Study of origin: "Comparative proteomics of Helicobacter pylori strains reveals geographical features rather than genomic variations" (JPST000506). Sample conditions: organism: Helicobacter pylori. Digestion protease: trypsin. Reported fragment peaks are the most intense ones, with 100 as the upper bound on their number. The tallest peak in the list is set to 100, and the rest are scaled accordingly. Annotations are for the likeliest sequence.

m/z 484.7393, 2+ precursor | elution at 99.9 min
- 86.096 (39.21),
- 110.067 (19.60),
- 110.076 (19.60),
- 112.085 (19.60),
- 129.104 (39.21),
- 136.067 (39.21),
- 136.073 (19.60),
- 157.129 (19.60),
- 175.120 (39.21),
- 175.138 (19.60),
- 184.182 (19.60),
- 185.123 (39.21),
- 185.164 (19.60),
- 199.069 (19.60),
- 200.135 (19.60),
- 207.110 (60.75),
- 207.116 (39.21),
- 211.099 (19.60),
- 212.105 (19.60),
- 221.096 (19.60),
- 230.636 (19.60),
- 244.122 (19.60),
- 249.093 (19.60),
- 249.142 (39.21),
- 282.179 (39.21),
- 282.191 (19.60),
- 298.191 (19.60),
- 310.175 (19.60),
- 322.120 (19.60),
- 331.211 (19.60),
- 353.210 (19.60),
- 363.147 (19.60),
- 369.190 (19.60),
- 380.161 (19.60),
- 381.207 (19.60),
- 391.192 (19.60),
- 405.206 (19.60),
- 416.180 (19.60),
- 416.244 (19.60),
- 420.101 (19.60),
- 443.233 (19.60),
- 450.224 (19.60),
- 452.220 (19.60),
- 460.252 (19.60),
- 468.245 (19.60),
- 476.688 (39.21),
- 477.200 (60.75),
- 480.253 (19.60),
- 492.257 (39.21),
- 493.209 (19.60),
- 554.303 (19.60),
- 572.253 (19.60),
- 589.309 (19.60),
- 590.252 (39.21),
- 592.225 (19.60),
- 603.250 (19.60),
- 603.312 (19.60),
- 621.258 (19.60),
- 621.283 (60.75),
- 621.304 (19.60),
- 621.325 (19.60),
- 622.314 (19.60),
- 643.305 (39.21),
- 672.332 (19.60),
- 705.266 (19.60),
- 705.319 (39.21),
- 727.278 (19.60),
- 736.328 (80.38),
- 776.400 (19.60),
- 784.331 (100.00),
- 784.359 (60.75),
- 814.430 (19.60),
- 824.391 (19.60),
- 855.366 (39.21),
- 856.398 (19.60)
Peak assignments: 86.096 is imm(L/I), 112.085 is imm(R-NH3), 136.073 is imm(Y), 157.129 is a2, 175.120 is y1, 185.123 is b2, 405.206 is y3, 492.257 is y4, 603.250 is y5-H2O, 621.283 is y5, 784.359 is y6, 855.366 is y7
Proposed sequence: IAYESTER
How sure: 0.99
Modifications: none; Monoisotopic mass: 967.4611 Da; Precursor mass error: +3.1 ppm; Backbone bonds with an ion: 6 of 7